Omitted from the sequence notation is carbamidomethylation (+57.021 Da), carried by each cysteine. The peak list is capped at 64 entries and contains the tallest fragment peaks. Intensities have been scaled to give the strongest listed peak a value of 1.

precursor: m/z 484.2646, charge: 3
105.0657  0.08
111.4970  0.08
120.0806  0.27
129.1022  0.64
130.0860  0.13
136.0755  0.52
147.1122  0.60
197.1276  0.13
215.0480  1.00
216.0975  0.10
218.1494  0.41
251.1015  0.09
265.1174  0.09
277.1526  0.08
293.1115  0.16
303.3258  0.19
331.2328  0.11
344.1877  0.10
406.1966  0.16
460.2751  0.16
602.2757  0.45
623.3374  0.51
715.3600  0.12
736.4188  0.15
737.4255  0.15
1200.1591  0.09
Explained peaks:
| m/z | ion |
|---|---|
| 129.1022 | y1-H2O |
| 130.0860 | y1-NH3 |
| 136.0755 | imm Y |
| 147.1122 | y1 |
| 216.0975 | b2 |
| 218.1494 | y2 |
| 265.1174 | internal YE-CO |
| 277.1526 | internal LY |
| 293.1115 | internal YE |
| 331.2328 | y3 |
| 344.1877 | b3 |
| 406.1966 | internal LYE |
| 460.2751 | y4 |
| 602.2757 | b5 |
| 623.3374 | y5 |
| 715.3600 | b6 |
| 736.4188 | y6 |
Ranked matches:
- SQKEEILYEIAK (confidence 0.99)
Molecular formula: C65H107N15O22 | Calculated mass: 1449.7715 Da | Error: +0.3 ppm | Share of listed intensity explained: 68% | Protein: Endonuclease MutS2 (mutS2, B9LA77) | Position in protein: 212-223 | Stretches of unproven order: S1-Q2

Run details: The sample is from Nautilia sp. PV-1. Conditions of this sample: strain: PV-1; material: cells; genome: NZ_CP026530. The proteins underwent trypsin digestion. MS/MS acquired on Q Exactive HF.